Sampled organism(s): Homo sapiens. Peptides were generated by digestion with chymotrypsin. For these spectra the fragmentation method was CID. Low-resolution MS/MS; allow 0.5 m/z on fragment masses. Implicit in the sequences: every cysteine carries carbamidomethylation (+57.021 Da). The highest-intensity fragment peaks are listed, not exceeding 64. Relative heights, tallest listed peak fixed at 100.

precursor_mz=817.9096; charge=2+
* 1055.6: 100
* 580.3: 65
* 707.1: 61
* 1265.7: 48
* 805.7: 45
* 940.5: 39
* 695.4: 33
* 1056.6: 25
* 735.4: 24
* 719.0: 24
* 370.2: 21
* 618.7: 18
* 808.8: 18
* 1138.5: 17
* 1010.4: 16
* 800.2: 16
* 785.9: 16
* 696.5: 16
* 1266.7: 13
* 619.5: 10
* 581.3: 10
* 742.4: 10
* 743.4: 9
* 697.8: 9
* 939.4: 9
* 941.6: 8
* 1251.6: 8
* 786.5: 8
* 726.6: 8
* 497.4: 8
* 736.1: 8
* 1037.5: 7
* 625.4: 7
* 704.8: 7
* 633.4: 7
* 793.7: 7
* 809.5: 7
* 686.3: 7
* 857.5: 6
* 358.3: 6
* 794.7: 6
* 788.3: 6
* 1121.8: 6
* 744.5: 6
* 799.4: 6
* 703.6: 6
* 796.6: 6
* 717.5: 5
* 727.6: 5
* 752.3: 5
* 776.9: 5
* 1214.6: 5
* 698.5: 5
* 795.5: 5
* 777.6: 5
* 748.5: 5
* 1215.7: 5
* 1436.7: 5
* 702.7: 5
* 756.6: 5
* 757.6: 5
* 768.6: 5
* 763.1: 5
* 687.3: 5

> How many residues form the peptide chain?
Residues: 15.

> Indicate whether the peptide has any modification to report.
Yes, this peptide has oxidation on M13.

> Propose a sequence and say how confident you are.
- VVGQLKADEDPIM[+15.9949]GF - 99%

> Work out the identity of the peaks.
370.2: y3, 497.4: b5, 580.3: y5, 581.3: y5 M+1, 625.4: b6, 695.4: y6, 707.1: b13++, 719.0: y13++, 735.4: b14++, 768.6: y14++, 808.8: p-H2O++, 939.4: y8, 940.5: b9, 941.6: b9 M+1, 1010.4: y9, 1037.5: b10-H2O, 1055.6: b10, 1056.6: b10 M+1, 1138.5: y10, 1251.6: y11, 1265.7: b12, 1266.7: b12 M+1, 1436.7: y13

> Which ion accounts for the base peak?
The annotation at m/z 1055.6 is b10, which stands for the first 10 residues (VVGQLKADED), charge 1+.

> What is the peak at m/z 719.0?
You are looking at y13++ at m/z 719.0, which corresponds to the last 13 residues (GQLKADEDPIMGF), charge 2+.

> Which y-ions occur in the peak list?
y3, y5, y6, y8, y9, y10, y11, y13 and y14.

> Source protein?
Nuclear transport factor 2 (NUTF2, P61970), residues 85 to 99.